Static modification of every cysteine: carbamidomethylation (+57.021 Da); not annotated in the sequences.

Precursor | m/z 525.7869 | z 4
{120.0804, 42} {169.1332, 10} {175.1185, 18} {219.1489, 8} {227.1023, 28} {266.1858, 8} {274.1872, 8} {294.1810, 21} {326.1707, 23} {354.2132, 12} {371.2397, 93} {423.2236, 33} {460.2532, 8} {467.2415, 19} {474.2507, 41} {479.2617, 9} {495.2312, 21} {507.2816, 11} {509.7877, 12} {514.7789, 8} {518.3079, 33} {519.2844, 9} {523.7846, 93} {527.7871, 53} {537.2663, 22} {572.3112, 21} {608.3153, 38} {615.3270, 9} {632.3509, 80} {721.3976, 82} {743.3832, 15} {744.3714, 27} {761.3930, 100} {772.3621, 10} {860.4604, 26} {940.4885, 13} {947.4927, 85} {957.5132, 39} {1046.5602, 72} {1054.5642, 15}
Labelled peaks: 175.1185 [y1 +R]; 274.1872 [y2 +V]; 371.2397 [y3 +P]; 518.3079 [y4 +F]; 632.3509 [y5 +N]; 761.3930 [y6 +E]; 860.4604 [y7 +V]; 957.5132 [y8 +P]; 479.2617 [y8^2]; 1054.5642 [y9 +P]; 527.7871 [y9^2]; 495.2312 [b4]; 608.3153 [b5 +I]; 721.3976 [b6 +L]; 947.4927 [b8 +PE]; 474.2507 [b8^2]; 1046.5602 [b9 +V]; 523.7846 [b9^2]; 572.3112 [b10^2 +P]; 354.2132 [y3-17]; 615.3270 [y5-17]; 743.3832 [y6-18]; 744.3714 [y6-17]; 940.4885 [y8-17]; 514.7789 [b9-18^2]; 227.1023 [int. PE]; 294.1810 [int. VPP]; 326.1707 [int. PEV]; 423.2236 [int. PEVP]; 537.2663 [int. PPVEN]; 120.0804 [Imm-F]
Likeliest peptide: TQQHILPEVPPVENFPVR 99%
Error: +1.0 ppm
Bonds covered: 13 of 17
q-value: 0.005
From protein: Transcription initiation factor TFIID subunit 14 (TAF14, P35189)
Location: 13-30

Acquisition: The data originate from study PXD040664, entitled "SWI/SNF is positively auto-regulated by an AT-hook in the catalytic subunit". organism=Saccharomyces cerevisiae. Recorded for this sample: material: purified SWI/SNF complex bound to nucleosomes; treatment: BS3 crosslinking; dose: 115 uM BS3; time: 2 h crosslinking. Digestion: trypsin. The instrument was LTQ Orbitrap Elite, and the fragmentation method was HCD.